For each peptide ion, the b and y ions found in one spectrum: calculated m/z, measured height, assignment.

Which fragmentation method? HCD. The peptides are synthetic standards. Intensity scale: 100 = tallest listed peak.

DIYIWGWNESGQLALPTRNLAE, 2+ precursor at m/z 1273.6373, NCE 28
219.098,2 <y2>
229.118,4 <b2>
392.182,36 <b3>
505.266,19 <b4>
602.326,3 <y5>
691.345,8 <b5>
748.366,9 <b6>
800.426,100 <y7>
913.510,25 <y8>
934.446,6 <b7>
984.547,15 <y9>
1021.508,12 <y18++>
1078.050,4 <y19++>
1097.631,6 <y10>
1159.582,3 <y20++>
1177.531,6 <b9>
1264.563,7 <b10>
1282.711,4 <y12>
1369.743,4 <y13>
1612.829,2 <y15>

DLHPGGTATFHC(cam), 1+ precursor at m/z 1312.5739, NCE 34
179.048,2 <y1>
316.107,29 <y2>
366.177,42 <b3>
463.176,13 <y3>
520.251,3 <b5>
564.224,9 <y4>
577.273,4 <b6>
635.261,7 <y5>
678.321,6 <b7>
736.308,4 <y6>
749.358,8 <b8>
793.330,11 <y7>
947.404,100 <y9>
997.474,9 <b10>
1084.463,6 <y10>
1134.533,10 <b11>
1197.547,5 <y11>

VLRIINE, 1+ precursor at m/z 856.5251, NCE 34
213.160,42 <b2>
262.103,22 <y2>
369.261,100 <b3>
375.187,9 <y3>
482.345,25 <b4>
488.271,5 <y4>
595.429,25 <b5>
644.373,18 <y5>
709.472,69 <b6>

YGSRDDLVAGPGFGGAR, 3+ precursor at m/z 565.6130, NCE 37
175.119,15 <y1>
221.092,2 <b2>
303.178,5 <y3>
331.174,69 <y7++>
347.643,7 <b6++>
359.685,7 <y8++>
360.199,45 <y4>
404.185,3 <b7++>
464.225,4 <b4>
507.267,37 <y5>
564.289,97 <y6>
579.252,5 <b5>
616.307,2 <y13++>
661.342,65 <y7>
694.279,100 <b6>
718.363,61 <y8>
766.384,2 <y16++>
789.400,64 <y9>
807.363,91 <b7>
888.469,3 <y10>
906.432,31 <b8>
977.469,14 <b9>
1034.490,20 <b10>

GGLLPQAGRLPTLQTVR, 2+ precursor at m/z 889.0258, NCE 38
175.119,61 <y1>
228.134,100 <b3>
274.187,9 <y2>
341.218,9 <b4>
375.235,7 <y3>
503.294,6 <y4>
570.846,2 <y10++>
581.341,5 <b12++>
616.378,5 <y5>
637.367,2 <b7>
701.912,7 <b14++>
717.425,2 <y6>
718.920,33 <y13++>
775.462,8 <y14++>
814.478,48 <y7>
850.489,15 <b9>
927.562,24 <y8>
963.573,5 <b10>
1161.674,2 <b12>
1274.758,5 <b13>
1402.817,8 <b14>
1436.833,3 <y13>

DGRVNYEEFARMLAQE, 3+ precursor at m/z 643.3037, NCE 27
148.060,69 <y1>
276.119,11 <y2>
347.156,7 <y3>
417.691,7 <b7++>
482.212,6 <b8++>
542.268,4 <b5>
669.315,14 <b11++>
705.331,8 <b6>
734.836,22 <b12++>
747.382,4 <y6>
791.378,82 <b13++>
818.419,11 <y7>
826.896,100 <b14++>
890.925,66 <b15++>
963.417,12 <b8>
965.487,6 <y8>

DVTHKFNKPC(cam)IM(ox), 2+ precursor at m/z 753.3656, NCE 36
166.053,34 <y1>
215.103,27 <b2>
279.137,33 <y2>
316.150,7 <b3>
439.168,9 <y3>
453.209,30 <b4>
485.759,6 <b8++>
527.265,11 <y8++>
534.285,4 <b9++>
536.221,100 <y4>
581.304,43 <b5>
595.794,23 <y9++>
614.301,28 <b10++>
646.318,17 <y10++>
664.316,19 <y5>
670.843,23 <b11++>
728.373,21 <b6>
778.359,11 <y6>
842.416,12 <b7>
925.427,27 <y7>
970.510,13 <b8>
1053.522,23 <y8>